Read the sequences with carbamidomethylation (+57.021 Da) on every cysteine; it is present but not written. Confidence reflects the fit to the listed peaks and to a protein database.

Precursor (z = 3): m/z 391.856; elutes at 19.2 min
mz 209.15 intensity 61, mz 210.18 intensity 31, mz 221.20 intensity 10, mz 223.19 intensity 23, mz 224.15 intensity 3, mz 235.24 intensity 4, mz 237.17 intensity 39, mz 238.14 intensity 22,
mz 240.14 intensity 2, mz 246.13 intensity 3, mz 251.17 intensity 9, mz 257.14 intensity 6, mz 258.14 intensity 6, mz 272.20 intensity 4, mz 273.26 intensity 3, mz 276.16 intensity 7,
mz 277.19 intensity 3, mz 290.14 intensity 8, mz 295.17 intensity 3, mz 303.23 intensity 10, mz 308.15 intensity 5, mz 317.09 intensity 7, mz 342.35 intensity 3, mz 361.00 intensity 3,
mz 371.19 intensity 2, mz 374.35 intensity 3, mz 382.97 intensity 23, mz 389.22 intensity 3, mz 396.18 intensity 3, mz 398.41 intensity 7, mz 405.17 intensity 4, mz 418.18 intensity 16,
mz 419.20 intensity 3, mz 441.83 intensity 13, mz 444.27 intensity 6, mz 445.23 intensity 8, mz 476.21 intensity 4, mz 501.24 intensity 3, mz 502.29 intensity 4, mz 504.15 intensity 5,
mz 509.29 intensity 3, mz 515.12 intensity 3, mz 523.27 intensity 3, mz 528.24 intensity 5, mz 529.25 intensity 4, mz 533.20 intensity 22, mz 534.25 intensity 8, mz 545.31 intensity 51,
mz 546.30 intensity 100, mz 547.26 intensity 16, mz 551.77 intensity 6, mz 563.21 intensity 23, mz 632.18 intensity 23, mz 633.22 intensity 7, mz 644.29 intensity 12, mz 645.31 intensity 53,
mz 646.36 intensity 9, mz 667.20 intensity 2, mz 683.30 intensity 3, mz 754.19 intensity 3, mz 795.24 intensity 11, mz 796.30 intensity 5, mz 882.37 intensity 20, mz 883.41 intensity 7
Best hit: AGYSYVDDRK
Confidence: 99%
PTMs: none
Molecular formula: C51H76N14O18
Residues whose order the peaks leave open: R9-K10
Explained peaks: 632.18 y5+, 533.20 y4+, 882.37 y7+, 418.18 y3+, 441.83 y7++, 795.24 y6+, 303.23 y2+, 534.25 y4+ isotope, 883.41 y7+ isotope, 633.22 y5+ isotope, 551.77 y9++, 796.30 y6+ isotope, 523.27 y8++, 419.20 y3+ isotope

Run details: The sample was taken from Bacillus subtilis subsp. subtilis NCIB 3610 = ATCC 6051 = DSM 10. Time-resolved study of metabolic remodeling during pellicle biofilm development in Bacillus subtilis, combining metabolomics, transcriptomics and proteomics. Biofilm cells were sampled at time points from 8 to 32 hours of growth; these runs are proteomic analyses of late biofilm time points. Recorded for this sample: strain: NCIB 3610; material: pellicle biofilm cells; time: 28 h. The enzyme used for digestion was trypsin. The peptide ions were fragmented by HCD. Fragment masses are of low resolution, good to about 0.5 m/z.